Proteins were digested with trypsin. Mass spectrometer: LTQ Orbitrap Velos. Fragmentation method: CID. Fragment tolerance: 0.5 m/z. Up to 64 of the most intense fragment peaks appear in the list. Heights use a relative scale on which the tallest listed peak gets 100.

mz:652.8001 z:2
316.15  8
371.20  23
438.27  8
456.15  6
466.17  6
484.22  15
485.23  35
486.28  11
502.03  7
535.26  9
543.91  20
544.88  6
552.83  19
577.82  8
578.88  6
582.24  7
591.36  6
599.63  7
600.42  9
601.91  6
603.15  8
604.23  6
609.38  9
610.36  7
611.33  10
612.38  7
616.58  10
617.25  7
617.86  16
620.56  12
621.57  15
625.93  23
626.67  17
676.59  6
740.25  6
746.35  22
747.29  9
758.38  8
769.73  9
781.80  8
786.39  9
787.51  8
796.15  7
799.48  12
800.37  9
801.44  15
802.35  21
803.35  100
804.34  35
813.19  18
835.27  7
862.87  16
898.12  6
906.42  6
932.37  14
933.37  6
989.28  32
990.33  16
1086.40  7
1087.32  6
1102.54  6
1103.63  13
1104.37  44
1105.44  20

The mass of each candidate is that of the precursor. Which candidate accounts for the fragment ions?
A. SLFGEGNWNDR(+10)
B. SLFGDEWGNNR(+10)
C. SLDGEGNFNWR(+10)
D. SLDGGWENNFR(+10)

Choice C, SLDGEGNFNWR(+10). Tally of matched b and y ions: 5 for A, 4 for B, 11 for C and 8 for D.

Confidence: 0.99
Interpreted peaks: 316.15: b3; 371.20: y2; 484.22: b5-H2O; 485.23: y3; 486.28: y3 iso1; 543.91: y9-H2O 2+; 552.83: y9 2+; 600.42: y10-H2O 2+; 609.38: y10 2+; 746.35: y5; 747.29: y5 iso1; 802.35: b8-H2O; 803.35: y6; 804.34: y6 iso1; 906.42: a9; 932.37: y7; 933.37: y7 iso1; 989.28: y8; 990.33: y8 iso1; 1086.40: y9-H2O; 1102.54: b10-H2O; 1104.37: y9; 1105.44: y9 iso1